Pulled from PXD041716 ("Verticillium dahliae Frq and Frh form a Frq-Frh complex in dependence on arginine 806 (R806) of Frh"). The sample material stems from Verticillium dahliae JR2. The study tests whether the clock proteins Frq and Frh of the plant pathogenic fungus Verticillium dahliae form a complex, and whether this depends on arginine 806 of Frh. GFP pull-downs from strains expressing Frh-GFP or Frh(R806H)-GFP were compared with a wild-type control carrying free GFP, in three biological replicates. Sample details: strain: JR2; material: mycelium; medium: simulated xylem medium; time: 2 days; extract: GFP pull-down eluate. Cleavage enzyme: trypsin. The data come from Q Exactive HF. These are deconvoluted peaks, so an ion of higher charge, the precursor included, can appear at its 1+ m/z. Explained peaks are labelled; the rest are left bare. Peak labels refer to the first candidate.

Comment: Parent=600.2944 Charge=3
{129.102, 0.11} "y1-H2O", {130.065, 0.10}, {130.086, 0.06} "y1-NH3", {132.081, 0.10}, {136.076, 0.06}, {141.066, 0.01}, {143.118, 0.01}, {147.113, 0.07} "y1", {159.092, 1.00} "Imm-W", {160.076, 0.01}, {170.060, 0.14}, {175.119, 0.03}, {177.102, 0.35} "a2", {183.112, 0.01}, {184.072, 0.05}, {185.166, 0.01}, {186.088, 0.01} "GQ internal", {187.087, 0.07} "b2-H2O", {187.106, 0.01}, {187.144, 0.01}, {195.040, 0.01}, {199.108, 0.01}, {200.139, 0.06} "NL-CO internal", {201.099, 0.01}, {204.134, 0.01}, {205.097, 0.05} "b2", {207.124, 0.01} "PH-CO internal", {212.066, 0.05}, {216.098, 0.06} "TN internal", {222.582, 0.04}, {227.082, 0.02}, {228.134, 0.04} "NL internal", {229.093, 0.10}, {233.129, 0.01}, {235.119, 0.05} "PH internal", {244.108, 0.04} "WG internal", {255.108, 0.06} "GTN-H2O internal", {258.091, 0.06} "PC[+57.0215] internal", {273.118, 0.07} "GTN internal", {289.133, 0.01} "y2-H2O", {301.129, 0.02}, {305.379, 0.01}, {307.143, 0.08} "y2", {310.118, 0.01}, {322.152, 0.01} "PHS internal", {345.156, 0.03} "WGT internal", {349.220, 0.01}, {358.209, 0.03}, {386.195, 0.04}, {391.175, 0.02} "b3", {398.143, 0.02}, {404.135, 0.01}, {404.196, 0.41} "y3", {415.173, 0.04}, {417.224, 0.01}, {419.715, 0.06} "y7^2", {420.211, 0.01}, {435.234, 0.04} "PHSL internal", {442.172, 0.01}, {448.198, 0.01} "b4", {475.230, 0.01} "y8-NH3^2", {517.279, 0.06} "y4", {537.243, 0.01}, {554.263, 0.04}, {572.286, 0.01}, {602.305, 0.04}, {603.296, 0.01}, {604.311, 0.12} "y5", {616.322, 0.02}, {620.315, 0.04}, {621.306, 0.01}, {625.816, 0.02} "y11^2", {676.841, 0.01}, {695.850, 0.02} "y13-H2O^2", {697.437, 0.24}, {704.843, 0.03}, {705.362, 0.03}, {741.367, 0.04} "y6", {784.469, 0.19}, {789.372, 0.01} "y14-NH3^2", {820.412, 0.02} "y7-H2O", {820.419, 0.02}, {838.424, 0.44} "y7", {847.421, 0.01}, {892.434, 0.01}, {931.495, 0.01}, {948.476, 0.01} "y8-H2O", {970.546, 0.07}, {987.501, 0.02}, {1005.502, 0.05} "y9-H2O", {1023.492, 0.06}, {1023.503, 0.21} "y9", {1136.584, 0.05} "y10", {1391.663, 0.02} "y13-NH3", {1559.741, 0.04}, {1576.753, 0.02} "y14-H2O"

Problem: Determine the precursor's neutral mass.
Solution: Using (m/z − 1.00728) × 3, the mass is 1797.861 Da.

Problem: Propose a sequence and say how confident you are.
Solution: GFWGTNLGQPHSLPC[+57.0215]K (0.99)

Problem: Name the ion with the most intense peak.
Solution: What appears at m/z 159.092 is Imm-W, namely the immonium ion of tryptophan.

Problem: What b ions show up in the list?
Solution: b2, b3 and b4.

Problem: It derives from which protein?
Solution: Small ribosomal subunit protein uS5 (BJF96_g712, A0A2J8FMG1), residues 150 to 165.